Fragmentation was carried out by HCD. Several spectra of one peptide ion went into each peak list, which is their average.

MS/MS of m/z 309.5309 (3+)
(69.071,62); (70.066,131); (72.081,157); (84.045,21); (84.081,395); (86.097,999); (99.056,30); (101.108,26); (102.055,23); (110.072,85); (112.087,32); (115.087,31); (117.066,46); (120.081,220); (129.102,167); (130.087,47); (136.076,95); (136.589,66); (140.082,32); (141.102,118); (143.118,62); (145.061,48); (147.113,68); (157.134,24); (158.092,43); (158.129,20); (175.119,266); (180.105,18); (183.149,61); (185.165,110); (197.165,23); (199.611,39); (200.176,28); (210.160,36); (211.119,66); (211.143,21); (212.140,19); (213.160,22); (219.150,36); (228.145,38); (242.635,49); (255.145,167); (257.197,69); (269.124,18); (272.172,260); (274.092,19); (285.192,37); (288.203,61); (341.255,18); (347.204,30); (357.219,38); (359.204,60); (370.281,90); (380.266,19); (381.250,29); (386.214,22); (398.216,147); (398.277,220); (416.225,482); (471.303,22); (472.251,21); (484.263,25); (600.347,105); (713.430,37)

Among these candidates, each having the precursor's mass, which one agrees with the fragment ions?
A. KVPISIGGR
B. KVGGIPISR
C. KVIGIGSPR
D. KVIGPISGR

C fits best. Matched b and y fragment ions: 1 for A, 3 for B, 8 for C and 3 for D.

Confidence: 99%
Fragment assignments: 70.066 is P immonium, 72.081 is V immonium, 84.081 is K-17 immonium, 86.097 is L/I immonium, 101.108 is a(1), 112.087 is R-17 immonium, 117.066 is internal-GS-28, 136.589 is y(2)(2+), 145.061 is internal-GS, 158.092 is y(1)-17, 175.119 is y(1), 180.105 is y(3)(2+), 185.165 is internal-VI-28, 199.611 is y(4)-18(2+), 200.176 is a(2), 210.160 is b(2)-18, 211.143 is b(2)-17, 213.160 is internal-VI, 255.145 is y(2)-17, 272.172 is y(2), 341.255 is b(3), 359.204 is y(3), 370.281 is a(4), 380.266 is b(4)-18, 381.250 is b(4)-17, 398.216 is y(4)-18, 398.277 is b(4), 416.225 is y(4)